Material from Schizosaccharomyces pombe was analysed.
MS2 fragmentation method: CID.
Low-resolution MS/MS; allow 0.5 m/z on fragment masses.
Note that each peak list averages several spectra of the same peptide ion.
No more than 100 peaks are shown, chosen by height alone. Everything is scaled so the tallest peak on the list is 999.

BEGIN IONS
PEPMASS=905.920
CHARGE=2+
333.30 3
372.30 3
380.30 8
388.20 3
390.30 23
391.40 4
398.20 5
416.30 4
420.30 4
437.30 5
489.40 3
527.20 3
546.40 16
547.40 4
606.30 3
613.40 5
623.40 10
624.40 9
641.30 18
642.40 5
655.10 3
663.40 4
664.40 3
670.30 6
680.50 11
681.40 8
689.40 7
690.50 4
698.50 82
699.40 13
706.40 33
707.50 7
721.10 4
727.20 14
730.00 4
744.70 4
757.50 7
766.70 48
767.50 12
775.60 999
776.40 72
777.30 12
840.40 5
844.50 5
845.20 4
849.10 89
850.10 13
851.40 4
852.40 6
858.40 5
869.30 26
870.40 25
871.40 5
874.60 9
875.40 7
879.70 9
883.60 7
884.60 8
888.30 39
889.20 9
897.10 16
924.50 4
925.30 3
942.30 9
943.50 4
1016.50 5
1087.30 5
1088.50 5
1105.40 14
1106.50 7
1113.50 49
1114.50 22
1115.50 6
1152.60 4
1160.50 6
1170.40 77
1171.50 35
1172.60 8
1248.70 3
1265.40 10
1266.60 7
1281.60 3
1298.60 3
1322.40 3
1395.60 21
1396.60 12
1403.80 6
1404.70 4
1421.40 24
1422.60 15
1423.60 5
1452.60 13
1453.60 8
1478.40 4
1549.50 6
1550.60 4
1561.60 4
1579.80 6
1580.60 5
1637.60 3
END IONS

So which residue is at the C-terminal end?
It is arginine (R).

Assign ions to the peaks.
390.30 (y4) | 391.40 (y4 iso1) | 698.50 (y13(2+) or b8) | 706.40 (y7) | 707.50 (y7 iso1) | 775.60 (y15(2+)) | 849.10 (y16(2+)) | 869.30 (y8) | 1113.50 (y10) | 1114.50 (y10 iso1) | 1170.40 (y11) | 1171.50 (y11 iso1) | 1395.60 (y13) | 1396.60 (y13 iso1) | 1421.40 (b14) | 1422.60 (b14 iso1)

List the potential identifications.
GGFPGPQGPFYC[Carbamidomethyl]GVGTGR [almost certain, 99%]